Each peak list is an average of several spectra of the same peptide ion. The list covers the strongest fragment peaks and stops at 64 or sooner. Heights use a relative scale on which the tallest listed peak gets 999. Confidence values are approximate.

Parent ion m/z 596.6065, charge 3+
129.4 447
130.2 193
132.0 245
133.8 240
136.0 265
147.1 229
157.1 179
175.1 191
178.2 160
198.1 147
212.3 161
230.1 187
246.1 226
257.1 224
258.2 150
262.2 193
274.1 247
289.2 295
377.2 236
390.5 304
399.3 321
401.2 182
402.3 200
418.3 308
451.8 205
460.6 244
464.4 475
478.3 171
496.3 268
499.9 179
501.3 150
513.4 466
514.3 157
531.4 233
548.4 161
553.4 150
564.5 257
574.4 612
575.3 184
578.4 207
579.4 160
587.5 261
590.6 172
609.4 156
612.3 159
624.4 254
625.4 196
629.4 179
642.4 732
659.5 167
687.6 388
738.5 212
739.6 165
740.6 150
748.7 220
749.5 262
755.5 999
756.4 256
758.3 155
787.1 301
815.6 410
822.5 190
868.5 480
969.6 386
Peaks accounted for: 147.1: y1 +K, 262.2: y2 +D, 399.3: y3 +H, 513.4: y4 +N, 642.4: y5 +E, 755.5: y6 +I, 868.5: y7 +L, 969.6: y8 +T, 274.1: b2 +LC[+57.0215], 402.3: b3 +Q, 531.4: b4 +E, 496.3: y4-NH3, 624.4: y5-H2O, 738.5: y6-NH3, 451.8: b7-H2O++, 246.1: a2, 629.4: y10++ or b10-H2O++, 756.4: y6 M+1
Best candidate: LC[+57.0215]QEC[+57.0215]QTLIENHDK
Probability correct: 0.99
Runners-up: none
Chemical formula: C72H118N22O27S2; Calculated mass: 1786.7978 Da; Cleavages seen: 11 of 13; Residues the ladder does not order: L1-C2, C5-Q6

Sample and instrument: The sample originates from Zea mays. Fragmented by HCD. Low-resolution MS/MS; allow 0.5 m/z on fragment masses.